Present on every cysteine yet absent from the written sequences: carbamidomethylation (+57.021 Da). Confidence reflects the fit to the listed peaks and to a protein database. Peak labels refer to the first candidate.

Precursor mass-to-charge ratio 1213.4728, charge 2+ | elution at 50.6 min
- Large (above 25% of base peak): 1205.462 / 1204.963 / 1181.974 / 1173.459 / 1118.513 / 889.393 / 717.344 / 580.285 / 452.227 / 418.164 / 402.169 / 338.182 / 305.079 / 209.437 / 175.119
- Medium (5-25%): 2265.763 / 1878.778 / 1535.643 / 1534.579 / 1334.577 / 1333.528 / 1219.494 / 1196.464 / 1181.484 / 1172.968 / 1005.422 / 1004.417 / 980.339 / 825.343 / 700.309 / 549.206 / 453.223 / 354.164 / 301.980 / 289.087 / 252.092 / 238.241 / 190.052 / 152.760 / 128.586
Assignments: y1 175.119, b1 190.052, b2 305.079, y2 338.182, b3-CH4SO 354.164, b3 418.164, y3 452.227, b4 549.206, y4 580.285, y5-NH3 700.309, y5 717.344, y7 889.393, y8 1004.417, prec-NH3^2 1204.963, prec-NH3^2 13C 1205.462, y10 1219.494, y11 1333.528
Best candidate: [Acetyl]-M[Oxidation]DLMNDNSNNSQDGDHQNYR, probability 95%
Modifications: acetylation on the N-terminus and oxidation on M1
Molecular formula: C93H140N32O41S2
Monoisotopic mass: 2424.9295 Da
Backbone bonds with an ion: 13 of 19
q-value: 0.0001
Measured neutral mass: 2424.931 Da
Residues the ladder does not order: N5-N9, S11-Q12, G14-D15

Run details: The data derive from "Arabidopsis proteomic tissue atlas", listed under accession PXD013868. The origin of the sample is Arabidopsis thaliana. Recorded for this sample: strain: Columbia-0; genotype: wild type. Enzymatic digestion was performed using trypsin. Instrument used: Q Exactive HF. Fragmentation used: HCD.